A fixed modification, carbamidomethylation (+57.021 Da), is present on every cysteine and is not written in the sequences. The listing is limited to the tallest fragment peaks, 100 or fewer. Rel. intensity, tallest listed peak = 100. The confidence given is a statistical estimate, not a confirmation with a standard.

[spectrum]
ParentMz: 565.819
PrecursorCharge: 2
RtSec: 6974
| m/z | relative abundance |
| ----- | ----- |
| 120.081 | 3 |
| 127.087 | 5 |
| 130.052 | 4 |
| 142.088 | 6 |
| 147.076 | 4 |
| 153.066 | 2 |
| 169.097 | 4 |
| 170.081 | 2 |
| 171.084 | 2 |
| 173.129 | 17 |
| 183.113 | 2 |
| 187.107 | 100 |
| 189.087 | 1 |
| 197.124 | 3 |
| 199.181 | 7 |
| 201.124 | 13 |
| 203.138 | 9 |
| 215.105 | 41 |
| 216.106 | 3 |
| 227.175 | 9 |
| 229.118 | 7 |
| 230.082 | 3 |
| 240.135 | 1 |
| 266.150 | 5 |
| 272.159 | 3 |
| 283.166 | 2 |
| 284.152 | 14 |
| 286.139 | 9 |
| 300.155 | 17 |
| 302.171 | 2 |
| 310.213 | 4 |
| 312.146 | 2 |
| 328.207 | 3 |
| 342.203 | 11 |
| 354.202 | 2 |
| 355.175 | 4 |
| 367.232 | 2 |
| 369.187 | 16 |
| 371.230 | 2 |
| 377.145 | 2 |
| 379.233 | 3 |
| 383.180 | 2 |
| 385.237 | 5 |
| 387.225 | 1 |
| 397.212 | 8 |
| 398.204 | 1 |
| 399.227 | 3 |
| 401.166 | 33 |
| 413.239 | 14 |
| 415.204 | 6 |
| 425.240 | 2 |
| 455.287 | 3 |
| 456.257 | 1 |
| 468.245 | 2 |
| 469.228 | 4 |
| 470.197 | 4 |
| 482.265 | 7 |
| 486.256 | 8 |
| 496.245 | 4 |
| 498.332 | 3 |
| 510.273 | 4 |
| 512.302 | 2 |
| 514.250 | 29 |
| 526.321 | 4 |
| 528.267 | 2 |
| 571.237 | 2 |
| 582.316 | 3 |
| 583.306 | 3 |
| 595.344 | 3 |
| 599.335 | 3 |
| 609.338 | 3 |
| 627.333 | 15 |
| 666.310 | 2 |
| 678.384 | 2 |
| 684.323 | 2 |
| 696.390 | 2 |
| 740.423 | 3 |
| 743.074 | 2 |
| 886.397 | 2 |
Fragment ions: y2 +IA (203.14) | b2 +DV (215.11) | b3 +A (286.14) | b4 +D (401.17) | b5 +I (514.25) | b6 +I (627.33) | b7 +L (740.42) | y3-H2O (272.16) | b5-H2O (496.25) | a2 (187.11) | a5 (486.26) | a6 (599.34) | int SI-CO (173.13) | int SI-H2O (183.11) | int TS (189.09) | int II-CO (199.18) | int SI (201.12) | int II (227.18) | int DI (229.12) | int ADI (300.16) | int LTS (302.17) | int DII (342.20) | int ADII (413.24) | int DIIL (455.29)
Interpretation: DVADIILTSIA, probability 99%
Modified residues: none; Chemical formula: C50H87N11O18; Explained intensity: 66%; Termini: one end was not made by the enzyme; Order not shown by the fragments: D1-V2, T8-S9, I10-A11

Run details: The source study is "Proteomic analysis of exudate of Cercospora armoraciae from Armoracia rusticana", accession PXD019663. The sample is from Cercospora armoraciae. This study characterises the proteins in droplet exudate produced by the horseradish leaf spot pathogen Cercospora armoraciae grown on potato dextrose agar, to explore the exudate's possible role in virulence. A single pooled exudate sample was analysed by shotgun proteomics, with no comparison groups. Recorded for this sample: material: hyphal exudate droplets; medium: potato dextrose agar; time: 20 days growth. Protease used: trypsin. The instrument was Orbitrap Fusion Lumos.